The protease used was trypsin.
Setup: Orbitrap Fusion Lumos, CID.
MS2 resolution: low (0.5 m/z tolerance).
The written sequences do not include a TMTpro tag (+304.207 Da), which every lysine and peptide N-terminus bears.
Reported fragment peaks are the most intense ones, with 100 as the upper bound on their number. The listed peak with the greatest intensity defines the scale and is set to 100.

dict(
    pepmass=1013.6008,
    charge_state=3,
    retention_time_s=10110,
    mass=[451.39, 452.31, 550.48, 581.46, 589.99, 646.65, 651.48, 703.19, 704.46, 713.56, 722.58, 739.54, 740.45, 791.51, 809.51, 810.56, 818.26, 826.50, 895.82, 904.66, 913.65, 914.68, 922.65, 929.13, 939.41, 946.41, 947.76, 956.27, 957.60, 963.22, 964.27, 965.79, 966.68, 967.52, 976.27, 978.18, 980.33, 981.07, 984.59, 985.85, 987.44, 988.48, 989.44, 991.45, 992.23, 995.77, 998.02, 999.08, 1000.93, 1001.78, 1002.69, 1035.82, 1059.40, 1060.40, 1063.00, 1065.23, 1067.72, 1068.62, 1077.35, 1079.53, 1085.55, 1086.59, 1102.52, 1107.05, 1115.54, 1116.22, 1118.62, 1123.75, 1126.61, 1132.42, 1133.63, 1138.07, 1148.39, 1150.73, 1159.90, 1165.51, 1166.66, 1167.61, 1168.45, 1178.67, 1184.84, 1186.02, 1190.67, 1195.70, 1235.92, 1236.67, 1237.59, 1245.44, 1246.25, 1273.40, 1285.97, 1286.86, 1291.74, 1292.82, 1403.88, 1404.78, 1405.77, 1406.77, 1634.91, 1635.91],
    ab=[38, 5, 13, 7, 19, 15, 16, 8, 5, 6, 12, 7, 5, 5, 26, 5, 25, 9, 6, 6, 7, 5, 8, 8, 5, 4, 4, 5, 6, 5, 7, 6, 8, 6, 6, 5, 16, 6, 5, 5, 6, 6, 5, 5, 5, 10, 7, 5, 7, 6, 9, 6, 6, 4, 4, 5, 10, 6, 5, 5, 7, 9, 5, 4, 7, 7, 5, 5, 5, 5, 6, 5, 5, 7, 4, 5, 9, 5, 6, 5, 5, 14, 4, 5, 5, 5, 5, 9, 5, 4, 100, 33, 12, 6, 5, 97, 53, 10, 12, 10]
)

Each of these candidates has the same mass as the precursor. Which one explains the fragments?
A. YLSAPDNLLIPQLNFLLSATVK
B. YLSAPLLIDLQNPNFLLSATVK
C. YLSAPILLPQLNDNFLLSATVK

The answer is A, YLSAPDNLLIPQLNFLLSATVK. Series b and y, matched ions: 20 for A, 18 for B and 15 for C.

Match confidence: 0.99
Labelled peaks: 451.39 (y1 +K), 550.48 (y2 +V), 651.48 (y3 +T), 722.58 (y4 +A), 809.51 (y5 +S), 922.65 (y6 +L), 1634.91 (y12), 818.26 (y12^2+), 581.46 (b2 +YL), 739.54 (b4 +SA), 1178.67 (b8), 589.99 (b8^2+), 1291.74 (b9 +L), 646.65 (b9^2+), 1404.78 (b10 +I), 703.19 (b10^2+), 929.13 (b14^2+), 1002.69 (b15^2+ +F), 1245.44 (b20^2+), 704.46 (y4-H2O), 791.51 (y5-H2O), 1186.02 (y19^2+ or b19-H2O^2+), 1285.97 (b21-H2O^2+ or y21^2+), 452.31 (y1 isotope), 810.56 (y5 isotope), 1292.82 (b9 isotope), 1405.77 (b10 isotope), 1635.91 (y12 isotope)